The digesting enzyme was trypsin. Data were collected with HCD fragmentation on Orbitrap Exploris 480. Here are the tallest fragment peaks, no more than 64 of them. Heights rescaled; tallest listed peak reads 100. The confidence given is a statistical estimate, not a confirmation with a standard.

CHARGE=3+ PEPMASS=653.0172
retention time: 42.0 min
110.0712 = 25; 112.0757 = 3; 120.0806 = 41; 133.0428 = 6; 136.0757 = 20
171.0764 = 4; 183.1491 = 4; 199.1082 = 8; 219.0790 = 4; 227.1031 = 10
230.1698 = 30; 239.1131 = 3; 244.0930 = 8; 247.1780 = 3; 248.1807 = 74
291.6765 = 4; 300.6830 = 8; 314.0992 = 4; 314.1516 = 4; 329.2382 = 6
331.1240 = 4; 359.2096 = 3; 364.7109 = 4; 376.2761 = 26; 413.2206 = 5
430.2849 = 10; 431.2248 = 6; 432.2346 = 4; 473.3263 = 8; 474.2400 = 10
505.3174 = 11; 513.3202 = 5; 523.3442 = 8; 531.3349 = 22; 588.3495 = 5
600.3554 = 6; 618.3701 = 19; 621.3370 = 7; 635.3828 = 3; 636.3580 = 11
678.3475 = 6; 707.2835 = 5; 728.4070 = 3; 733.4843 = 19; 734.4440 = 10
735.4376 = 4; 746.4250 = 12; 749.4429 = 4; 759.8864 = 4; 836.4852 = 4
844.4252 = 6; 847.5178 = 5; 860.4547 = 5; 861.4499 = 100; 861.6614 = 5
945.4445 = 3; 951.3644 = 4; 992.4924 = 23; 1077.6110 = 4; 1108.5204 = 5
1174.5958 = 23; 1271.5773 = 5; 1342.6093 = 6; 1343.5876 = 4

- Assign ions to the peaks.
  376.28 (y1+ +K[TMT6plex]); 505.32 (y2+ +E); 636.36 (y3+ +M); 749.44 (y4+ +I); 329.24 (b1+ +[TMT6plex]-V); 430.28 (b2+ +T); 531.33 (b3+ +T); 618.37 (b4+ +S); 746.43 (b5+ +Q); 861.45 (b6+ +D); 513.32 (b3-H2O+); 600.36 (b4-H2O+); 728.41 (b5-H2O+); 844.43 (b6-NH3+); 331.12 (int SQD); 230.17 (whole tag)

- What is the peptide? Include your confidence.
  #1 [TMT6plex]-VTTSQDM[Oxidation]LSIMEK[TMT6plex] (85%)
#2 [TMT6plex]-VTTSQDMLSIM[Oxidation]EK[TMT6plex] (15%)
The doubt is over which residue is modified.

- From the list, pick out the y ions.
  y1, y2, y3 and y4.

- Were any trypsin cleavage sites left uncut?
  No site was missed.